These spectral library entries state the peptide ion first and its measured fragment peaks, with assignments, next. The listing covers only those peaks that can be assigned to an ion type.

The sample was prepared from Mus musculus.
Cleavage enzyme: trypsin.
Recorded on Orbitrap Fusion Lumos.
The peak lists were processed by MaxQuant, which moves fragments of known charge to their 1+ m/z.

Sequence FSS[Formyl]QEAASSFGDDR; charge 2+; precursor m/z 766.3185
120.081(15) = imm. F
175.119(10) = y1
207.112(12) = a2
235.107(17) = b2
258.107(4) = internal-QE
290.145(19) = y2
329.145(2) = internal-QEA
331.125(1) = internal-SS[Formyl]Q
332.122(4) = b3-H2O
460.165(5) = internal-SS[Formyl]QE
462.195(11) = y4
607.235(7) = b5
609.259(11) = y5
678.273(6) = b6
696.293(34) = y6
749.305(6) = b7
757.317(1) = p-H2O++
783.325(82) = y7
818.333(1) = b8-H2O
854.362(89) = y8
925.398(100) = y9
1036.432(2) = y10-H2O
1054.441(49) = y10
1182.503(4) = y11
1279.512(4) = y12-H2O
1297.522(25) = y12
1367.524(1) = y13-NH3
1384.557(10) = y13
Probability: 90%